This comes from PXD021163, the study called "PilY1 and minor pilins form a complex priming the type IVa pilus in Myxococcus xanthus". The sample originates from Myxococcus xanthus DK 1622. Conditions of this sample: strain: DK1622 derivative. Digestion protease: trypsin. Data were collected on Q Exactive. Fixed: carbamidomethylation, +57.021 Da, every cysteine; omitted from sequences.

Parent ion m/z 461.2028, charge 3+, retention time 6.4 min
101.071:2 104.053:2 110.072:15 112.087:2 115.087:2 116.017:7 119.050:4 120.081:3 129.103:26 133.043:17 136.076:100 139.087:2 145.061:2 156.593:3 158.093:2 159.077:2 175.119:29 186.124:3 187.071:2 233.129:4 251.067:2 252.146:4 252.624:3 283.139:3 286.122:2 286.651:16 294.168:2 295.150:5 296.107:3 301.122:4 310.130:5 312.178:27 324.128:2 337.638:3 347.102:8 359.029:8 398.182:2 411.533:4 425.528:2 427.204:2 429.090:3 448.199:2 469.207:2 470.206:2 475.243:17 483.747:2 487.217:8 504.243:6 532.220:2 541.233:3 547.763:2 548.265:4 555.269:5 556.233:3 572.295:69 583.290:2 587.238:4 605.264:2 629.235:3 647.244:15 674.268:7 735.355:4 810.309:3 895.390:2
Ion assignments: y1 = 175.12 | y2 = 312.18 | y2++ = 156.59 | y3 = 475.24 | y4 = 572.30 | y4++ = 286.65 | y5 = 735.36 | y6 = 895.39 | y6++ = 448.20 | y8++ = 541.23 | b5 = 487.22 | b6 = 647.24 | b6++ = 324.13 | b7 = 810.31 | y1-NH3 = 158.09 | y2-H2O = 294.17 | y2-NH3 = 295.15 | y4-NH3 = 555.27 | y8-H2O++ = 532.22 | b3-H2O = 283.14 | b5-H2O = 469.21 | b6-H2O = 629.24 | a2 = 145.06 | int(GE-CO) = 159.08 | int(GK) = 186.12 | int(GE) = 187.07 | int(GEC) = 347.10 | int(PYH) = 398.18 | immonium H = 110.07 | immonium R-NH3 = 112.09 | immonium C(cam) = 133.04 | immonium Y = 136.08
Proposed peptides:
1) DGKGECYPYHR	near certain, 99%
Formula: C59H84N18O19S
Mass error: -1.1 ppm
Backbone bonds with an ion: 7 of 10
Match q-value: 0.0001
Order not fixed by the main ion series: D1-K3, G4-E5